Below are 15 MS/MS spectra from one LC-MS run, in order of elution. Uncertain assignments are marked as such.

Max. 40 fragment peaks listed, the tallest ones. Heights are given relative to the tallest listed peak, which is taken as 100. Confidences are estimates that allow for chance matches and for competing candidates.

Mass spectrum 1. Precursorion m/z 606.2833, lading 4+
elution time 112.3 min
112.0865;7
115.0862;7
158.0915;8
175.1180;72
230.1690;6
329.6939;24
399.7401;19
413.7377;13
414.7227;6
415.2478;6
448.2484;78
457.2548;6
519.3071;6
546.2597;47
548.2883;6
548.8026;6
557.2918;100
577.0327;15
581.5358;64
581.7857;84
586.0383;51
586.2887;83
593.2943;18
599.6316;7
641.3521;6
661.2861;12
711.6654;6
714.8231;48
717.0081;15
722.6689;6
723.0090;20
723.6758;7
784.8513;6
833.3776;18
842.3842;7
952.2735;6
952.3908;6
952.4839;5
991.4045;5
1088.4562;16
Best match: [TMT6plex]-ANSRPAS[Phospho]PSRPSGGEDGGAADR selected as M+1 [90%]
Elemental formula: C90[13C]4H155N33[15N]O39P
Source protein: Uncharacterized protein (CHLRE_04g228550v5, A0A2K3DUU5)
Location: 3422-3443
Peak identities:
112.0865	imm R-NH3
158.0915	y1-NH3
175.1180	y1
230.1690	whole tag
329.6939	b4(2+)
413.7377	b6(2+)
415.2478	b2
448.2484	b7-H3PO4(2+)
546.2597	y6
581.5358	precursor-H3PO4(4+)
581.7857	precursor-H3PO4(4+)+i
641.3521	b4-NH3
661.2861	y7
714.8231	y15(2+)
784.8513	y17-H3PO4(2+)
833.3776	y18-H3PO4(2+)
991.4045	y11
1088.4562	y12

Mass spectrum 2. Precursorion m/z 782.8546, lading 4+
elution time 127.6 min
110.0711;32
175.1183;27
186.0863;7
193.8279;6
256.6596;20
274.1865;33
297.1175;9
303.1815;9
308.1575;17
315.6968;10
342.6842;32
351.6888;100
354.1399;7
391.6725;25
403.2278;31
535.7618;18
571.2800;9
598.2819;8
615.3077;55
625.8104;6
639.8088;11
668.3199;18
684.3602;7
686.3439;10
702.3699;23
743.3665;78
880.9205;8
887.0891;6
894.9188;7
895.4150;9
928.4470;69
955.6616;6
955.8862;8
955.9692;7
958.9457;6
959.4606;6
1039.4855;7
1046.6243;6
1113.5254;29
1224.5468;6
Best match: [TMT6plex]-RGS[Phospho]GN[Deamidated]GGAGGSAHGPGGGGQQGQGQGAPDEVR selected as M+1 [90%]
Elemental formula: C117[13C]4H193N45[15N]O50P
Source protein: Ion transport domain-containing protein (CHLRE_01g022150v5, A8HPX4)
Location: 545-576
Peak identities:
110.0711	imm H
175.1183	y1
186.0863	int GQ
256.6596	b3-H3PO4(2+)
274.1865	y2
308.1575	y5(2+)
342.6842	b5-H3PO4(2+)
391.6725	b5(2+)
403.2278	y3
535.7618	b11-H3PO4(2+)
571.2800	b12-H3PO4(2+)
598.2819	y5-NH3
615.3077	y5
639.8088	b13-H3PO4(2+)
668.3199	b14-H3PO4(2+)
684.3602	b5-H3PO4
686.3439	y6
743.3665	y7
894.9188	b20-H3PO4(2+)
895.4150	b20-H3PO4(2+)+i
928.4470	y9
958.9457	b21-H3PO4(2+)
1039.4855	y10-NH3
1113.5254	y11
1224.5468	y12-NH3

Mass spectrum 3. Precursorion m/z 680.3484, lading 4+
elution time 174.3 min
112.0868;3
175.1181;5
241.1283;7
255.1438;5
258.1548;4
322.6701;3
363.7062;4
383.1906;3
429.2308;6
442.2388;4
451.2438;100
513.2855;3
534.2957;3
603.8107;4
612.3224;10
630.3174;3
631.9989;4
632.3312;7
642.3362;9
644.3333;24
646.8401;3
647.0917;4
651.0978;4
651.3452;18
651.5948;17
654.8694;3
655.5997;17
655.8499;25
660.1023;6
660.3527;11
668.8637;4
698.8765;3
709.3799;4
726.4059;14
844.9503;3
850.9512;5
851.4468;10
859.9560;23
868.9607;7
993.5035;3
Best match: [TMT6plex]-QRPDQGRSS[Phospho]LPGIDTRPSTSPR selected as M+1 [55%] or [TMT6plex]-QRPDQGRS[Phospho]SLPGIDTRPSTSPR selected as M+1 [35%]
The site of the modification is ambiguous.
Source protein: Trichohyalin-plectin-homology domain-containing protein (CHLRE_14g629200v5, A8IUX7)
Location: 83-104
Peak identities, taking the likeliest candidate:
112.0868	imm R-NH3
175.1181	y1
255.1438	y2-NH3
258.1548	int TR
322.6701	y6(2+)
363.7062	b4(2+)
383.1906	int PGID
442.2388	y4-H2O
451.2438	y8(2+)
534.2957	b7(2+)
612.3224	b9-H3PO4(2+)
642.3362	y12(2+)
644.3333	y6
655.5997	precursor-H3PO4(4+)
655.8499	precursor-H3PO4(4+)+i
668.8637	b10-H3PO4(2+)
698.8765	y13(2+)
709.3799	b4-NH3
726.4059	b4
859.9560	b14-H3PO4(2+)

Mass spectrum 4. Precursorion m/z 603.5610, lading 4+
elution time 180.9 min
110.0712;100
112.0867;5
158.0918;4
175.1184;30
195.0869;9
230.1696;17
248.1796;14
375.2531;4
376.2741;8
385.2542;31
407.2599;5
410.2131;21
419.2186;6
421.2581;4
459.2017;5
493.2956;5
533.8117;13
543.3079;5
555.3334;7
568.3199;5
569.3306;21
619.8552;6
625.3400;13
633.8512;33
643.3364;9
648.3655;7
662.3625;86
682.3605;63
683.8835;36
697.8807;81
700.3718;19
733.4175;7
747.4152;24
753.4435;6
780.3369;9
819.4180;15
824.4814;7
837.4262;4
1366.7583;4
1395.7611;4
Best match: [TMT6plex]-SSRPLAPAGAEGAVHGGGGS[Phospho]PLR selected as M+1 [99%]
Elemental formula: C96[13C]4H166N32[15N]O34P
Source protein: AAA+ ATPase domain-containing protein (CHLRE_06g297850v5, A0A2K3DQQ4)
Location: 149-171
Peak identities:
110.0712	imm H
112.0867	imm R-NH3
158.0918	y1-NH3
175.1184	y1
195.0869	int HG
230.1696	whole tag
385.2542	y3
410.2131	y9-H3PO4(2+)
421.2581	b6(2+)
459.2017	y9(2+)
533.8117	b9(2+)
543.3079	b3-NH3
568.3199	y6-H3PO4
569.3306	b10(2+)
625.3400	y7-H3PO4
633.8512	b11(2+)
662.3625	b12(2+)
682.3605	y8-H3PO4
697.8807	b13(2+)
747.4152	b14(2+)
753.4435	b5-NH3
780.3369	y8
819.4180	y9-H3PO4
824.4814	b6-NH3

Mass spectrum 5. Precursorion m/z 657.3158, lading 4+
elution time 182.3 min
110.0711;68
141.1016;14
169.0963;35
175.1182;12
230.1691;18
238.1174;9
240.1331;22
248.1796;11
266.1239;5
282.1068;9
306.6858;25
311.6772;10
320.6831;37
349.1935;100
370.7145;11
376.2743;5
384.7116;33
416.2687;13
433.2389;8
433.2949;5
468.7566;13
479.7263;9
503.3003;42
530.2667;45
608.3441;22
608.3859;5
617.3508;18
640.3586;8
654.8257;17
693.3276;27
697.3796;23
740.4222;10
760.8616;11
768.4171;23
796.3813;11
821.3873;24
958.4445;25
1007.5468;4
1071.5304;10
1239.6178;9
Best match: [TMT6plex]-SVSHGAPAAPDS[Phospho]PALHQYPSGGGR selected as M+1 [99%]
Elemental formula: C107[13C]4H171N33[15N]O38P
Source protein: Cyclic nucleotide-binding domain-containing protein (CHLRE_02g093850v5, A0A2K3E1G8)
Location: 1689-1712
Peak identities:
110.0711	imm H
141.1016	int AP-CO
169.0963	int AP
175.1182	y1
230.1691	whole tag
240.1331	int APA
266.1239	int HQ
311.6772	b4-H2O(2+)
320.6831	b4(2+)
349.1935	b5(2+)
384.7116	b6(2+)
416.2687	b2
433.2389	b7(2+)
468.7566	b8(2+)
479.7263	y9(2+)
503.3003	b3
530.2667	y6
640.3586	b4
654.8257	y13-H3PO4(2+)
693.3276	y7
697.3796	b5
740.4222	a6
760.8616	y15-H3PO4(2+)
768.4171	b6
796.3813	y16-H3PO4(2+)
821.3873	y8
958.4445	y9
1007.5468	b9
1071.5304	y10
1239.6178	y12

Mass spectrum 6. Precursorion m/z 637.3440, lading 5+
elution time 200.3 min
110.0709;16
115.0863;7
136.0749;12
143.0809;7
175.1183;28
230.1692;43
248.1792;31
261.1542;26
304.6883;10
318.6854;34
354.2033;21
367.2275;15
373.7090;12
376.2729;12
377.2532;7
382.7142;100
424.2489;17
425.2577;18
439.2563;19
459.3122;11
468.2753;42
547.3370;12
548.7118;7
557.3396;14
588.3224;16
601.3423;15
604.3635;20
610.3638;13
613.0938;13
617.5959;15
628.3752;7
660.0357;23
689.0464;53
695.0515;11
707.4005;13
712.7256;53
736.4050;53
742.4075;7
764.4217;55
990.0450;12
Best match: [TMT6plex]-HTPAAGLAASSASSSK[TMT6plex]PPRPGS[Phospho]APLTAR selected as M+1 [45%] or [TMT6plex]-HTPAAGLAASS[Phospho]ASSSK[TMT6plex]PPRPGSAPLTAR selected as M+1 [15%] or [TMT6plex]-HTPAAGLAAS[Phospho]SASSSK[TMT6plex]PPRPGSAPLTAR selected as M+1 [10%] or [TMT6plex]-HTPAAGLAASSASS[Phospho]SK[TMT6plex]PPRPGSAPLTAR selected as M+1 [5%]
The site of the modification is ambiguous.
Peak identities, taking the likeliest candidate:
110.0709	imm H
115.0863	int AA-CO
143.0809	int AA
175.1183	y1
230.1692	whole tag
318.6854	b4(2+)
354.2033	b5(2+)
367.2275	b1
373.7090	b6-H2O(2+)
382.7142	b6(2+)
439.2563	b7(2+)
468.2753	b2
557.3396	y5
588.3224	b11-H2O(2+)
601.3423	y12-H3PO4(2+)
610.3638	y6-H2O
628.3752	y6
707.4005	b5
764.4217	b6

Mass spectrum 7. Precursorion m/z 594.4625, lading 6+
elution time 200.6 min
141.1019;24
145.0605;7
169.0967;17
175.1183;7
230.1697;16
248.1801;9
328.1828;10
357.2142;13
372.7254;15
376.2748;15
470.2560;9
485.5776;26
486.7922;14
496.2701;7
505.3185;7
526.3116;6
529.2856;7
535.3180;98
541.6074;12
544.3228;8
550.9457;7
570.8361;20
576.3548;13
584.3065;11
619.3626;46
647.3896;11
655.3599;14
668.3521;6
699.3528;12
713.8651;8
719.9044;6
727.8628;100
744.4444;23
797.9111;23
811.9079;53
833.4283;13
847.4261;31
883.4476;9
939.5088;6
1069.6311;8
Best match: [TMT6plex]-EHEYLRPGGEGPAAAGSDGGSPAPGS[Phospho]LK[TMT6plex]NSR selected as M+2 [50%] or [TMT6plex]-EHEYLRPGGEGPAAAGSDGGSPAPGSLK[TMT6plex]NS[Phospho]R selected as M+2 [40%]
The site of the modification is ambiguous.
Source protein: Cilia-and flagella-associated protein 96 (CHLRE_03g146127v5, A8J2Y0)
Location: 10-40
Peak identities, taking the likeliest candidate:
141.1019	int PA-CO
145.0605	int GS
169.0967	int PA
175.1183	y1
230.1697	whole tag
485.5776	b11(3+)
486.7922	y7-H3PO4(2+)
496.2701	b2
529.2856	b6(2+)
535.3180	y8-H3PO4(2+)
541.6074	b13(3+)
570.8361	y9-H3PO4(2+)
584.3065	y8(2+)
619.3626	y10-H3PO4(2+)
668.3521	y10(2+)
699.3528	b10(2+)
719.9044	y13-H3PO4(2+)
727.8628	b11(2+)
811.9079	b13(2+)
847.4261	b14(2+)
883.4476	b5-H2O
1069.6311	y8-H3PO4

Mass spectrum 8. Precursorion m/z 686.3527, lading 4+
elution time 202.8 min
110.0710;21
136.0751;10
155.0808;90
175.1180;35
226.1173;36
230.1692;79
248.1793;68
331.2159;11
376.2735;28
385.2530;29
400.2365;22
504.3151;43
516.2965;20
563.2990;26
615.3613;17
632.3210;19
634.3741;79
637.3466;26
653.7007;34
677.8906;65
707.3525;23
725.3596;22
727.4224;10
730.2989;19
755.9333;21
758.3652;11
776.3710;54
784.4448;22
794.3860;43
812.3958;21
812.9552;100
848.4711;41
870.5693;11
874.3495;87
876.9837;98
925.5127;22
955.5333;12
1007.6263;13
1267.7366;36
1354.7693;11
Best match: [TMT6plex]-TS[Phospho]YSGSPGAGGGVSPYHQK[TMT6plex]PLR selected as M+1 [90%] or [TMT6plex]-T[Phospho]SYSGSPGAGGGVSPYHQK[TMT6plex]PLR selected as M+1 [5%]
The site of the modification is ambiguous.
Elemental formula: C112[13C]8H188N31[15N]2O38P
Source protein: Uncharacterized protein (CHLRE_07g350350v5, A8IU61)
Location: 297-318
Peak identities, taking the likeliest candidate:
110.0710	imm H
136.0751	imm Y
155.0808	int PG
175.1180	y1
226.1173	int PGA
230.1692	whole tag
331.2159	b1
385.2530	y3
400.2365	b2-H3PO4
504.3151	y6(2+)
563.2990	b3-H3PO4
634.3741	y8(2+)
677.8906	y9(2+)
707.3525	b5-H3PO4
727.4224	y10(2+)
730.2989	b4-H2O
755.9333	y11(2+)
784.4448	y12(2+)
794.3860	b6-H3PO4
812.9552	y13(2+)
848.4711	y14(2+)
870.5693	y5
874.3495	b6-H2O
876.9837	y15(2+)
925.5127	y16(2+)
1007.6263	y6
1267.7366	y8
1354.7693	y9

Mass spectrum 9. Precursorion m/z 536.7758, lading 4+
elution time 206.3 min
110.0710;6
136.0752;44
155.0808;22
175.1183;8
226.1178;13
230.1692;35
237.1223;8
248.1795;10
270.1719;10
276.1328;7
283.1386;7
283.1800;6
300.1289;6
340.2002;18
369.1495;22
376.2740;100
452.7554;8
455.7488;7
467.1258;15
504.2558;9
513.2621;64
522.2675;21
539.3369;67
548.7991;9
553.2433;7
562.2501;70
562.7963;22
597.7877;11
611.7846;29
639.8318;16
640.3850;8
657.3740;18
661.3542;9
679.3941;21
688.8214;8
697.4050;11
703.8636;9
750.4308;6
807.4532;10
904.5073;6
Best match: none found

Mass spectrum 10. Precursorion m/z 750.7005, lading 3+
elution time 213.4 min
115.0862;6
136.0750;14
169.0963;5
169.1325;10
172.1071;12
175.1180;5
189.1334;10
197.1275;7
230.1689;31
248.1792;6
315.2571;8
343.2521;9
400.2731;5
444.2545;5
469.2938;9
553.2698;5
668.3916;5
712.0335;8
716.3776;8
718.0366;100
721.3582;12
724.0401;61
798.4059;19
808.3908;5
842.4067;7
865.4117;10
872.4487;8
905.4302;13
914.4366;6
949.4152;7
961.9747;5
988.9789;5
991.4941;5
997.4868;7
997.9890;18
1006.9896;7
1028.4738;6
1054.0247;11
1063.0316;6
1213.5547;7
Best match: [TMT6plex]-VTES[Phospho]GPSPVESAPAGETPAR selected as M+2 [15%] or [TMT6plex]-VTESGPS[Phospho]PVESAPAGETPAR selected as M+2 [15%] or [TMT6plex]-VT[Phospho]ESGPSPVESAPAGETPAR selected as M+2 [10%]
The site of the modification is ambiguous.
Peak identities, taking the likeliest candidate:
172.1071	y3(2+)
175.1180	y1
230.1689	whole tag
444.2545	y4
798.4059	y8
949.4152	b7-H2O

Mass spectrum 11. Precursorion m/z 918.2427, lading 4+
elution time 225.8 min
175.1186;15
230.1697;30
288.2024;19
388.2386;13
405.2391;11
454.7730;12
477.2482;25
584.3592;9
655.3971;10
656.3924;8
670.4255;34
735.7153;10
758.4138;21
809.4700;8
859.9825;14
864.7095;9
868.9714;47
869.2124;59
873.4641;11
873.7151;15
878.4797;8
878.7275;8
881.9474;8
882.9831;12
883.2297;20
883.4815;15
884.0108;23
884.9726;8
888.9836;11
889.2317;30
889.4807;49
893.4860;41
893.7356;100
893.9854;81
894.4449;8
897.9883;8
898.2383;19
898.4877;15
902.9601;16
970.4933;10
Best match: [TMT6plex]-GAGLGAVGLGK[TMT6plex]PGSAN[Deamidated]GGAGRPGRGS[Phospho]PDAAAQELR selected as M+1 [40%] or [TMT6plex]-GAGLGAVGLGK[TMT6plex]PGSANGGAGRPGRGS[Phospho]PDAAAQELR selected as M+2 [20%]
Deamidation and a 13C precursor both add about 1 Da.
Peak identities, taking the likeliest candidate:
175.1186	y1
230.1697	whole tag
288.2024	y2
656.3924	b6
670.4255	b11(2+)
758.4138	y7
884.0108	b16(2+)
893.4860	precursor-H3PO4(4+)
893.7356	precursor-H3PO4(4+)+i
893.9854	precursor-H3PO4(4+)+2i
902.9601	y19-H3PO4(2+)
970.4933	y9

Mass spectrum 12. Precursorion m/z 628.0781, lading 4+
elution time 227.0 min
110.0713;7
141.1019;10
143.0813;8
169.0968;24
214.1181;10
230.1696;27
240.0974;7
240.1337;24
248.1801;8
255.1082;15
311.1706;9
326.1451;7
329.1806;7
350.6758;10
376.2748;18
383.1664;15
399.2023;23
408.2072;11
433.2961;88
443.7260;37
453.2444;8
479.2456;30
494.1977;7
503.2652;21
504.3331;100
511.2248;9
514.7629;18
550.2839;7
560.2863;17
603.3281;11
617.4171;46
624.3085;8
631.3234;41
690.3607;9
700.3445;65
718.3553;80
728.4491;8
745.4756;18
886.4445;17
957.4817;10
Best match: [TMT6plex]-SADGASPAAAAAIGS[Phospho]QQQLAGK[TMT6plex] selected as M+1 [98%]
Elemental formula: C97[13C]8H177N28[15N]2O38P
Source protein: Ion transport domain-containing protein (CHLRE_03g175050v5, A0A2K3DXC0)
Location: 286-307
Peak identities:
141.1019	int PA-CO
143.0813	int AA
169.0968	int PA
214.1181	int AAA
230.1696	whole tag
240.1337	int PAA
311.1706	int PAAA
376.2748	y1
433.2961	y2
453.2444	int PAAAAA
503.2652	b3
504.3331	y3
560.2863	b4
603.3281	precursor-H3PO4(4+)
617.4171	y4
631.3234	b5
690.3607	a6
700.3445	b6-H2O
718.3553	b6
728.4491	y5-NH3
745.4756	y5
886.4445	b8
957.4817	b9

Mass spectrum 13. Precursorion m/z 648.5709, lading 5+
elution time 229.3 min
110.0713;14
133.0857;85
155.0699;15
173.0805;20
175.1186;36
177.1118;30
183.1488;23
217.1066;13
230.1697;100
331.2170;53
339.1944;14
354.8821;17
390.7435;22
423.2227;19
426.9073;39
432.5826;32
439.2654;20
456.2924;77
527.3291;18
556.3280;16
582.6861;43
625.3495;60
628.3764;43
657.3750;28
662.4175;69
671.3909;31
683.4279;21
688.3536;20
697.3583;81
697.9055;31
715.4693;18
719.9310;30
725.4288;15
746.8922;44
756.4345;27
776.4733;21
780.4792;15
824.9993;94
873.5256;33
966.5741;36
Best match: [TMT6plex]-TPQS[Phospho]PK[TMT6plex]TDVPPLDK[TMT6plex]PLQTAPALR selected as M+1 [98%]
Elemental formula: C134[13C]12H245N33[15N]3O43P
Source protein: AAA+ ATPase domain-containing protein (CHLRE_14g627576v5, A0A2K3CYE9)
Location: 87-109
Peak identities:
175.1186	y1
230.1697	whole tag
331.2170	b1
423.2227	int PPLD
439.2654	y4-NH3
456.2924	y4
527.3291	y5
556.3280	b3
582.6861	y14(3+)
625.3495	b4-H3PO4
628.3764	y6
662.4175	y10(2+)
671.3909	int PK[TMT6plex]TD
683.4279	int PLDK[TMT6plex]
688.3536	b8-H2O(2+)
697.3583	b8(2+)
697.9055	b9-H3PO4(2+)
719.9310	y11(2+)
746.8922	b9(2+)
756.4345	y7
776.4733	y12(2+)
780.4792	int PPLDK[TMT6plex]
824.9993	y13(2+)
873.5256	y14(2+)
966.5741	y9

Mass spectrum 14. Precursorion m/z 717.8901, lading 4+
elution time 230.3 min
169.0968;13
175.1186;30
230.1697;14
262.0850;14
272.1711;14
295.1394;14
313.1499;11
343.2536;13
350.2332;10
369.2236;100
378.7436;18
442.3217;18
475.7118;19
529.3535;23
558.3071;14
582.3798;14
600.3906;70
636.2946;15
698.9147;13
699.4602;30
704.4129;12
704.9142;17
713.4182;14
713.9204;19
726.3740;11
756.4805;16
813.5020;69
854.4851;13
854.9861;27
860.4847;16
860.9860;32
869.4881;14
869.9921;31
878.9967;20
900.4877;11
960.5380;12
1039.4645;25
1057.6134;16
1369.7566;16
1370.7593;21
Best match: [TMT6plex]-LVSAVGGM[Oxidation]APSQPALALRPAPST[Phospho]PPR selected as M+2 [65%] or [TMT6plex]-LVSAVGGM[Oxidation]APSQPALALRPAPS[Phospho]TPPR selected as M+2 [30%]
The site of the modification is ambiguous.
Source protein: Abnormal spindle-like microcephaly-associated protein ASH domain-containing protein (CHLRE_07g354551v5, A0A2K3DLJ2)
Location: 2153-2178
Peak identities, taking the likeliest candidate:
169.0968	int AP
175.1186	y1
230.1697	whole tag
262.0850	int GGM[Oxidation]
272.1711	y2
295.1394	int PSQ-H2O
313.1499	int PSQ
343.2536	b1
369.2236	y3
442.3217	b2
529.3535	b3
582.3798	b4-H2O
600.3906	b4
699.4602	b5
713.4182	y14-H3PO4(2+)
713.9204	y14-H3PO4(2+)+i
756.4805	b6
813.5020	b7
869.4881	y17-H3PO4(2+)
869.9921	y17-H3PO4(2+)+i
960.5380	b8

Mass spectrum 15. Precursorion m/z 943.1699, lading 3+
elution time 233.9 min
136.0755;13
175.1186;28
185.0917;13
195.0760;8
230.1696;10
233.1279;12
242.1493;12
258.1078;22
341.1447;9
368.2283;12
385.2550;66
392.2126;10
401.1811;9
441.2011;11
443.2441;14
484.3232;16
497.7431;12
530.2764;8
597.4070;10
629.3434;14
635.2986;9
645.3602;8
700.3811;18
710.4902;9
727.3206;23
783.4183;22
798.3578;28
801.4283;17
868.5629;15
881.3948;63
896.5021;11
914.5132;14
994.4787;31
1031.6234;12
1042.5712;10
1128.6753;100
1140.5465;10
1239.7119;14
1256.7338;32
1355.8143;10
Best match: [TMT6plex]-SGS[Phospho]SVATIQETTVQPYGTLLVPLR selected as M+1 [65%] or [TMT6plex]-S[Phospho]GSSVATIQETTVQPYGTLLVPLR selected as M+1 [20%] or [TMT6plex]-SGSS[Phospho]VATIQETTVQPYGTLLVPLR selected as M+1 [15%]
The site of the modification is ambiguous.
Source protein: Calponin-homology (CH) domain-containing protein (CHLRE_17g704300v5, A0A2K3CP55)
Location: 2591-2614
Peak identities, taking the likeliest candidate:
136.0755	imm Y
175.1186	y1
230.1696	whole tag
242.1493	int IQ
258.1078	int QE
368.2283	y3-NH3
385.2550	y3
443.2441	b3-H3PO4
484.3232	y4
530.2764	b4-H3PO4
597.4070	y5
629.3434	b5-H3PO4
645.3602	int PYGTLL
700.3811	b6-H3PO4
710.4902	y6
727.3206	b5
798.3578	b6
801.4283	b7-H3PO4
868.5629	y8
881.3948	b7-H2O
914.5132	b8-H3PO4
994.4787	b8-H2O
1031.6234	y9
1042.5712	b9-H3PO4
1128.6753	y10
1140.5465	b9
1239.7119	y11-NH3
1256.7338	y11

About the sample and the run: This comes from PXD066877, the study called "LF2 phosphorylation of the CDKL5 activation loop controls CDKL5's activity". Organism(s): Chlamydomonas reinhardtii. Conditions of this sample: method: TMT 6-plex, Q Exactive Plus. Proteins were proteolysed with trypsin. The experiment used HCD for fragmentation.